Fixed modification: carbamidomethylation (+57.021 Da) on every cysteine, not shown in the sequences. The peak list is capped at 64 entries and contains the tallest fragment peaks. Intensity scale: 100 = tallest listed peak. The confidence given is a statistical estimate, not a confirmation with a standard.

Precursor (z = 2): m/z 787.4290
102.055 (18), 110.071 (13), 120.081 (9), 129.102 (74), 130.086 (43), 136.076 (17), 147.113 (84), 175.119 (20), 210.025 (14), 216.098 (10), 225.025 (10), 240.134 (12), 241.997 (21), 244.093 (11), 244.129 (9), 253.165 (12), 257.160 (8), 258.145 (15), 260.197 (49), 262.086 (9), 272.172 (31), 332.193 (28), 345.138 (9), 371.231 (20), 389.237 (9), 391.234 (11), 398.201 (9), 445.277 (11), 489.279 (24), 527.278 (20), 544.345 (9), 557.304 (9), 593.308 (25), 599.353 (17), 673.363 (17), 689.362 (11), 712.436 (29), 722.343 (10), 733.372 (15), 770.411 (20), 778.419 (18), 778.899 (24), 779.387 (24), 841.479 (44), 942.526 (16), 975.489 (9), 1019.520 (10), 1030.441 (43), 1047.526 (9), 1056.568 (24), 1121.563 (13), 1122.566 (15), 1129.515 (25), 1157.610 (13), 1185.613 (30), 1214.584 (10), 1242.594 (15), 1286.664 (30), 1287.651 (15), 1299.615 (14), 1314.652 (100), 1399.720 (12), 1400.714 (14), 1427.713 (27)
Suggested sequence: LRESLLETNEEIK
Confidence: almost certain, 99%
Could also be: -
Mods: none
Theoretical neutral mass: 1572.8359 Da
Error: +4.8 ppm
Intensity explained: 52%
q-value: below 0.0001
Stretches of unproven order: L1-L5
Fragment annotation:
102.055 Imm-E
129.102 y1-H2O
130.086 y1-NH3
147.113 y1
216.098 int. TN
244.093 int. NE
253.165 b2-NH3
260.197 y2
345.138 int. ETN
371.231 y3-H2O
389.237 y3
593.308 b10++
599.353 b5
712.436 b6
733.372 y6
778.419 precursor-H2O++
841.479 b7
942.526 b8
1056.568 b9
1157.610 y10-H2O
1185.613 b10
1286.664 a11
1314.652 b11

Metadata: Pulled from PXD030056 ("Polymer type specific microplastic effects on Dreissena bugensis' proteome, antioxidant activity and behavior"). The specimen is from Dreissena rostriformis bugensis. Conditions of this sample: material: digestive gland. Digested with trypsin. Spectrometer: Q Exactive HF-X.